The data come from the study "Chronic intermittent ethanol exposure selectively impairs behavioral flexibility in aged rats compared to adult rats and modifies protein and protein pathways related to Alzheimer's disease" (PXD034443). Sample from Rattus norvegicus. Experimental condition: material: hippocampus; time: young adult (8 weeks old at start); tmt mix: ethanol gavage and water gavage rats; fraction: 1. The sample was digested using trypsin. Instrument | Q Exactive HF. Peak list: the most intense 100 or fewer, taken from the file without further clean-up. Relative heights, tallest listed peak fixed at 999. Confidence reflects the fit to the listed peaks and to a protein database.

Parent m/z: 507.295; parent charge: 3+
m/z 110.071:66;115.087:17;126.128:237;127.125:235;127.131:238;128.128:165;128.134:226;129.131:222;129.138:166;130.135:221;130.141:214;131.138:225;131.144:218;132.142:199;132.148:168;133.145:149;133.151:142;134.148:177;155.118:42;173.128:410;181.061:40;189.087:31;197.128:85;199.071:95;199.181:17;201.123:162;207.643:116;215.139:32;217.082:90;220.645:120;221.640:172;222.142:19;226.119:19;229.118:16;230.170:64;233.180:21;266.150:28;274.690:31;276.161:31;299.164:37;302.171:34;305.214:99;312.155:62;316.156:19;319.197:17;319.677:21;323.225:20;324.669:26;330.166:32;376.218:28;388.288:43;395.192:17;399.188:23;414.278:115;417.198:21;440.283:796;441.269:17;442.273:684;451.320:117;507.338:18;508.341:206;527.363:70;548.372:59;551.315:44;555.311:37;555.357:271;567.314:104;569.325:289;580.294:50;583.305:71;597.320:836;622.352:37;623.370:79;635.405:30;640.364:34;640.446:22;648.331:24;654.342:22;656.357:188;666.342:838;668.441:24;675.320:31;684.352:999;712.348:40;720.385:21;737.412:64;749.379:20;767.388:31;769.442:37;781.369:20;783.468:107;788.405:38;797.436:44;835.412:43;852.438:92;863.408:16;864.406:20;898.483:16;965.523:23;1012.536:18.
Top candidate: [+304.2071]-HLLDNDGK[+304.2071], firm, 99%
Formula: C54[13C]14H112N14[15N]4O20 | Intensity explained: 44% | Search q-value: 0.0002 | Protein: Calpastatin (Cast, P27321) | Location: 625-632 | Species: Rattus norvegicus
Fragment assignments: {"442.273": "b1", "555.357": "b2", "127.131": "reporter", "126.128": "reporter", "127.125": "reporter", "128.134": "reporter", "131.138": "reporter", "129.131": "reporter", "130.135": "reporter", "131.144": "reporter", "130.141": "reporter", "132.142": "reporter", "134.148": "reporter", "221.640": "b1++", "132.148": "reporter", "129.138": "reporter", "128.128": "reporter", "133.145": "reporter", "133.151": "reporter", "451.320": "y1", "414.278": "a1", "783.468": "b4", "305.214": "whole tag", "852.438": "y5", "623.370": "y3", "527.363": "a2", "110.071": "H immonium", "737.412": "y4", "835.412": "y5-NH3", "668.441": "b3", "965.523": "y6", "640.446": "a3", "720.385": "y4-NH3", "222.142": "b1++ M+1", "1012.536": "b6"}